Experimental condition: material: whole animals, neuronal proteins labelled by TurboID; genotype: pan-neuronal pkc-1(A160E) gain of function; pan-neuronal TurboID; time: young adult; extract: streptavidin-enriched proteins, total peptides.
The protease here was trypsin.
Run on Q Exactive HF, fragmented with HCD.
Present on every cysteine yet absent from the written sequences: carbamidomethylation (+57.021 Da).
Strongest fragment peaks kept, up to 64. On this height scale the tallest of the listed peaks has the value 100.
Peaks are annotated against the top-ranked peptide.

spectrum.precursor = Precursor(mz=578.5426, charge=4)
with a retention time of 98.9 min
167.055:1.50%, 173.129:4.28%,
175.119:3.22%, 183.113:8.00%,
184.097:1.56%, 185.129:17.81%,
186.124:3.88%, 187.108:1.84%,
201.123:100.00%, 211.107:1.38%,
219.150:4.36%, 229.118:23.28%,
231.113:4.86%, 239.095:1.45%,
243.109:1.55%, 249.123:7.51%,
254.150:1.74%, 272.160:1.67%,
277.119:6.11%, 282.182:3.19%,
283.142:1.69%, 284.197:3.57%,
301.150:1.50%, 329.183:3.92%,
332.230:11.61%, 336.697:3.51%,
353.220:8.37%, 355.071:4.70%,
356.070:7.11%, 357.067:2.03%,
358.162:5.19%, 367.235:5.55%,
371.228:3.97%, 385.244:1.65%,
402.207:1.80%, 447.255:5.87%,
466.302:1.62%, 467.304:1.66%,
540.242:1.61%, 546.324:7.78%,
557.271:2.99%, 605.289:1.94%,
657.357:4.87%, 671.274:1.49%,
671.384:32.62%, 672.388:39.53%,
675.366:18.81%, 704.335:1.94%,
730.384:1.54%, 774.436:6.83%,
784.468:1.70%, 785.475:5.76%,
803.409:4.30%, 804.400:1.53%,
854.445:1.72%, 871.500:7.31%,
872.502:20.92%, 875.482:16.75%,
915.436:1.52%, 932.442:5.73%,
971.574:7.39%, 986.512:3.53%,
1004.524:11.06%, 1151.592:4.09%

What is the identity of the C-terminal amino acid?
Lysine (K)

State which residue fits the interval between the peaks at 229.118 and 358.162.
The residue mass of glutamate (E) is 129.043, which matches the gap of 129.044.

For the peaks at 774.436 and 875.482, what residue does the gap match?
Between the peaks lies a gap of 101.046, matching threonine (T), for which the residue mass is 101.048.

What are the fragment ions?
y3 332.230 | y4 447.255 | y5 546.324 | y6 675.366 | y7 774.436 | y8 875.482 | y9 1004.524 | y10 1151.592 | b2 229.118 | b3 358.162 | y6-H2O 657.357 | y6-H2O++ 329.183 | y9-H2O 986.512 | b2-H2O 211.107 | a2 201.123 | KG internal 186.124 | NQ internal 243.109 | EF-CO internal 249.123 | EF internal 277.119 | DGK internal 301.150

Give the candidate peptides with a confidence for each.
DLEFVKGENQFETVEVDGKK - confident
Further peaks fit a co-eluting peptide: ALVSLPTGAGIR, charge 2, m/z 577.85; its peaks: y1 175.119 | b2 185.129 | b3 284.197 | b4 371.228 | y7 671.384 | y8 784.468 | y9 871.500